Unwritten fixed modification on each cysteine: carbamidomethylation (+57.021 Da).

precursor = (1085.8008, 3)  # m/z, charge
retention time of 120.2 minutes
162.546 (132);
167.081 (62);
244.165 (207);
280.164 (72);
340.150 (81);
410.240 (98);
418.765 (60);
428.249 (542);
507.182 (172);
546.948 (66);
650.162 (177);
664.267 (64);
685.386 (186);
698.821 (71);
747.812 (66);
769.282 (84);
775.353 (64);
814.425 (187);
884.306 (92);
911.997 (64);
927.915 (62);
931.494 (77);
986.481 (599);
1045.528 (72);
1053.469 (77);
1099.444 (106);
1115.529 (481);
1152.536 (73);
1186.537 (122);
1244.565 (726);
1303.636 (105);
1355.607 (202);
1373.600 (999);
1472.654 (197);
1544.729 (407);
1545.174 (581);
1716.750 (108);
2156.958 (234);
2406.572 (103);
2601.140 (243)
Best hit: PS[+79.9663]IEFDDSKPSWADQVEEEGDEGSLPSPK
Estimated confidence: 0.99
Modifications: phosphorylation on S2
Chemical formula: C137H204N33O57P
Mass error: -0.3 ppm
Backbone bonds with an ion: 13 of 28
Precursor neutral mass: 3254.381 Da
Peak identities: y13 = 1373.600 | y12 = 1244.565 | y10 = 986.481 | y4 = 428.249 | y11 = 1115.529 | y20 = 2156.958 | y2 = 244.165 | y13-H2O = 1355.607 | y14 = 1472.654 | y8 = 814.425 | y7 = 685.386 | b4 = 507.182 | y22++ = 1186.537 | b9 = 1099.444 | y4-H2O = 410.240 | b7 = 884.306 | b6 = 769.282 | b3-H3PO4 = 280.164 | b2-H3PO4 = 167.081

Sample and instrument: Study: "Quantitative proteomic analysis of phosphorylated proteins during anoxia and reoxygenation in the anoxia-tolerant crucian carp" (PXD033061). Origin (species): Carassius carassius. Recorded for this sample: material: brain; extract: phosphopeptides (TiO2 enrichment). Digest: trypsin. For these measurements the instrument was Q Exactive.